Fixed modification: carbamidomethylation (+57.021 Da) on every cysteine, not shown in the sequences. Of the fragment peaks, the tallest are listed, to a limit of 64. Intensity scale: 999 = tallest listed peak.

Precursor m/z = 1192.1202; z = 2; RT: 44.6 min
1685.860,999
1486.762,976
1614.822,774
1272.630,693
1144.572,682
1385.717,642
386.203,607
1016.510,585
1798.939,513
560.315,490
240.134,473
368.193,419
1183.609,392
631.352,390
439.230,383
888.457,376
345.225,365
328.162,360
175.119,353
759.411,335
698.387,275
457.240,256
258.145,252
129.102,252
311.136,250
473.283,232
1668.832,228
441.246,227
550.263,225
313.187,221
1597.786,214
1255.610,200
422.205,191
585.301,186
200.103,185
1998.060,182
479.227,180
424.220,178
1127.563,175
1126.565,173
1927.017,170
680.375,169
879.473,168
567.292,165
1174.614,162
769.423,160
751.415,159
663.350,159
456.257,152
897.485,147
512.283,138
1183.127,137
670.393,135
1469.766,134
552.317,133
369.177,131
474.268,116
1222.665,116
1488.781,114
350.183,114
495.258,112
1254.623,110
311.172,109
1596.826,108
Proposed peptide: EKQAQLAQTLQQQEQASQGLR (confidence 0.99)
Modified residues: none
Formula: C98H167N33O36
Precursor error: +0.3 ppm
Matched intensity: 83%
Source protein: Nuclear mitotic apparatus protein 1 (NUMA1, Q14980)
Position in protein: 530-550
Observed mass: 2382.226 Da
Assigned peaks: y(1) at 175.119; y(3) at 345.225; y(4) at 473.283; y(5) at 560.315; y(6) at 631.352; y(7) at 759.411; y(8) at 888.457; y(9) at 1016.510; y(10) at 1144.572; y(11) at 1272.630; y(12) at 1385.717; y(13) at 1486.762; y(14) at 1614.822; y(15) at 1685.860; y(16) at 1798.939; y(17) at 1927.017; b(2) at 258.145; b(3) at 386.203; b(4) at 457.240; b(5) at 585.301; b(6) at 698.387; b(7) at 769.423; b(8) at 897.485; y(4)-NH3 at 456.257; y(10)-H2O at 1126.565; y(11)-H2O at 1254.623; y(11)-NH3 at 1255.610; y(14)-NH3 at 1597.786; y(15)-NH3 at 1668.832; b(2)-H2O at 240.134; b(3)-H2O at 368.193; b(3)-NH3 at 369.177; b(4)-H2O at 439.230; b(5)-H2O at 567.292; b(6)-H2O at 680.375; b(7)-H2O at 751.415; b(8)-H2O at 879.473; a(6) at 670.393; precursor-NH3^2 at 1183.609; int QA at 200.103; int AQL at 313.187; int QAQ at 328.162; int QAQL at 441.246; y(10)-H2O+i at 1127.563

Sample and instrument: This sample is of Homo sapiens origin. The proteins underwent trypsin digestion. The data were collected using HCD fragmentation.